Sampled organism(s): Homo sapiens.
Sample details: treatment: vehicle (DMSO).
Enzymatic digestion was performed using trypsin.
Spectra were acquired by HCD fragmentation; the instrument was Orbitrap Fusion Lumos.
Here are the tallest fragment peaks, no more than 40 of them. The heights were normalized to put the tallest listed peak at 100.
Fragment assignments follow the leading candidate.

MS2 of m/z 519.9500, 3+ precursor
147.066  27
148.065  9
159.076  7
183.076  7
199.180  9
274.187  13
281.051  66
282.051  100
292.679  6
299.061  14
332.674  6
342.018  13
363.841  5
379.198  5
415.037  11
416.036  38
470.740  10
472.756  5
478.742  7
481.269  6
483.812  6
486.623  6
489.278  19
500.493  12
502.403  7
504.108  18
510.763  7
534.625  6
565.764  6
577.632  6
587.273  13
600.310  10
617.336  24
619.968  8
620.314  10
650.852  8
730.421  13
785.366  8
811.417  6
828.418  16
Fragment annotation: 274.187 y2 +VR, 489.278 y4 +SQ, 617.336 y5 +Q, 730.421 y6 +L, 828.418 b6, 600.310 y5-NH3
Sequences that fit:
1. LK(gg)QQSELQSQVR, probability 0.90
PTMs: a diglycine remnant of ubiquitin on K2
Chemical formula: C64H112N22O23
Calculated monoisotopic mass: 1556.8271 Da
Error: +0.7 ppm
Matched intensity: 17%
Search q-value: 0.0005
Protein: LIM and SH3 domain protein 1 (LASP1, Q14847)
Species: Homo sapiens
Neutral mass: 1556.828 Da